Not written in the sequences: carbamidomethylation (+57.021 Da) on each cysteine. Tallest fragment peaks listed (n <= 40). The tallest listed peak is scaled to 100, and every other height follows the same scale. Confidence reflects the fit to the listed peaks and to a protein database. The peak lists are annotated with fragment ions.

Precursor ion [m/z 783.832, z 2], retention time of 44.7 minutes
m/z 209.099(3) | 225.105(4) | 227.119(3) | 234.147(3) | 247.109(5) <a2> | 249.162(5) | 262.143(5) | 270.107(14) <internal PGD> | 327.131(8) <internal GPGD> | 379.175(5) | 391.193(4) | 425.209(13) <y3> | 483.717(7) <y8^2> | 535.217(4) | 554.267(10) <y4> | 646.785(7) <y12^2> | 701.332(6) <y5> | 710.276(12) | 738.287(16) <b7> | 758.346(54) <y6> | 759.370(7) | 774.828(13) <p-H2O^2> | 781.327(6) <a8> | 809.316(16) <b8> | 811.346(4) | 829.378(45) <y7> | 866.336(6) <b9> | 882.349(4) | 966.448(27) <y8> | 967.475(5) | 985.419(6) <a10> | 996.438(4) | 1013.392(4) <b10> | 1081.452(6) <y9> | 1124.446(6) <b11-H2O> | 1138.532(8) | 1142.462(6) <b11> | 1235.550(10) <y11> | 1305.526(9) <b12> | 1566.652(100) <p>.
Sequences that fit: {"(pyro)-QYGPGDHAGFEYSR": 0.99}
Elemental formula: C70H91N19O23; Monoisotopic mass: 1565.6535 Da; Bond coverage: 10 of 13; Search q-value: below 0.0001; Neutral mass: 1565.649 Da

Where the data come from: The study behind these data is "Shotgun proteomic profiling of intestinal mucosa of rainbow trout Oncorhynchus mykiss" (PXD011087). The sample was prepared from Oncorhynchus mykiss. Recorded for this sample: material: posterior intestinal mucosa; treatment: Yersinia ruckeri biotype 2 (A7959-11) bath exposure; time: 3 days post exposure; extract: FASP tryptic digest. Proteolysis was carried out with trypsin. Mass spectrometer used: TripleTOF 5600.